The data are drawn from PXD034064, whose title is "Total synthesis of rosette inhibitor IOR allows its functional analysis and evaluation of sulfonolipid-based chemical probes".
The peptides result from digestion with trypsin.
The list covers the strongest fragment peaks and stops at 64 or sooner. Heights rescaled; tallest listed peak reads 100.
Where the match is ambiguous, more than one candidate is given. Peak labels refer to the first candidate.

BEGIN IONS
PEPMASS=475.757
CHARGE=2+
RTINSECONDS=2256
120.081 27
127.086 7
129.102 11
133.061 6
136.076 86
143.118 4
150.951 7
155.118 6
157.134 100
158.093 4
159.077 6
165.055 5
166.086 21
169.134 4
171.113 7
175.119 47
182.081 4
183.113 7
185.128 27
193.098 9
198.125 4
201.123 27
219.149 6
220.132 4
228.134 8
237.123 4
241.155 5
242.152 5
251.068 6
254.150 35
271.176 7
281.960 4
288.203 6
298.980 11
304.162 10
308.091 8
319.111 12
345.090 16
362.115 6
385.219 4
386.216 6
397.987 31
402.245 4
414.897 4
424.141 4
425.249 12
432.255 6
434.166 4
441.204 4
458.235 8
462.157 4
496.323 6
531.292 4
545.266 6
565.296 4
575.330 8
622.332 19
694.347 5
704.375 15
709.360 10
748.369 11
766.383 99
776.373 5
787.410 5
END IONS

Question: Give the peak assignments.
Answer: {"immonium Y": 136.076, "internal LG-CO": 143.118, "a2": 157.134, "y1-NH3": 158.093, "internal LG": 171.113, "y1": 175.119, "b2": 185.128, "internal NI": 228.134, "b3": 242.152, "y2-NH3": 271.176, "y2": 288.203, "y3-NH3": 385.219, "y3": 402.245, "y5": 622.332, "y6": 709.360, "y7-H2O": 748.369, "y7": 766.383}

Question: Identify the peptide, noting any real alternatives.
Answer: ALGSGYNIR (prob. 0.99)

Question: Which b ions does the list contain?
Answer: b2 and b3.